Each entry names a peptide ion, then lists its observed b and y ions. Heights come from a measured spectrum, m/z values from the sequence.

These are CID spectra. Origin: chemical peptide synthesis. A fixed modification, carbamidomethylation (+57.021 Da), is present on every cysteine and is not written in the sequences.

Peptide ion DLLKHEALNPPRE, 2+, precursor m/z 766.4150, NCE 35
229.1183 46 b2
304.1616 30 y2
342.2024 67 b3
363.2007 4 y6^2
401.2143 37 y3
404.2216 4 b7^2
463.2405 9 y8^2
470.2973 15 b4
498.2671 999 y4
531.7700 293 y9^2
566.3115 21 b10^2
595.8174 280 y10^2
607.3562 26 b5
612.3100 272 y5
614.8379 12 b11^2
652.3595 192 y11^2
692.8884 254 b12^2
708.9016 428 y12^2
725.3940 198 y6
736.3988 186 b6

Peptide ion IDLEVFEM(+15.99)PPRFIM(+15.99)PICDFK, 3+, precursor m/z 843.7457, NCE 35
285.1230 4 y4^2
294.1812 21 y2
342.2024 57 b3
390.1915 17 y6^2
409.2082 14 y3
463.7092 7 y7^2
471.2449 80 b4
520.2512 9 y8^2
569.2388 23 y4
570.3134 86 b5
593.7854 10 y9^2
672.3369 35 b11^2
682.3229 18 y5
717.3818 68 b6
720.3623 72 y11^2
745.8710 69 b12^2
768.8887 536 y12^2
779.3756 244 y6
802.4131 96 b13^2
846.4244 2 b7
875.9308 20 b14^2
906.9277 138 y14^2
924.4572 4 b15^2
926.4110 63 y7
980.4619 999 y15^2
980.9992 999 b16^2
993.4598 145 b8
1029.9961 468 y16^2
1039.4951 41 y8
1061.0145 20 b17^2
1090.5126 41 b9
1094.5175 172 y17^2
1151.0594 115 y18^2
1186.5635 6 y9
1192.0621 15 b19^2
1342.6647 10 y10
1343.6664 7 b11
1490.7349 5 b12
1603.8188 6 b13
1750.8542 1 b14

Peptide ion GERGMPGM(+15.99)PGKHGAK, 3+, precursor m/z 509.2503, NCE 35
147.1128 8 y1
172.0899 16 b3^2
187.0713 2 b2
200.6006 6 b4^2
206.6188 6 y4^2
218.1499 6 y2
266.1208 17 b5^2
270.6663 11 y5^2
275.1714 55 y3
314.6472 17 b6^2
343.1580 50 b7^2
343.1725 50 b3
347.7034 561 y7^2
400.1939 9 b4
412.2303 133 y4
416.6757 772 b8^2
421.2211 24 y8^2
449.7318 11 y9^2
465.2020 41 b9^2
493.7128 47 b10^2
498.2582 121 y10^2
531.2344 105 b5
540.3253 27 y5
557.7603 43 b11^2
563.7784 11 y11^2
592.2892 24 y12^2
597.3467 69 y6
626.2897 72 b12^2
628.2872 24 b6
654.8004 55 b13^2
670.3397 22 y13^2
685.3086 141 b7
690.3190 394 b14^2
694.3995 999 y7
832.3440 353 b8
841.4349 4 y8
898.4564 5 y9
986.4183 10 b10
995.5091 1 y10
1114.5132 18 b11

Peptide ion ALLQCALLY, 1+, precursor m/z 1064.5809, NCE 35
298.2125 2 b3
408.2493 1 y3
426.2711 8 b4
479.2864 3 y4
586.3018 48 b5
639.3171 41 y5
657.3389 103 b6
767.3756 41 y6
770.4229 490 b7
880.4597 24 y7
883.5070 999 b8
993.5438 1 y8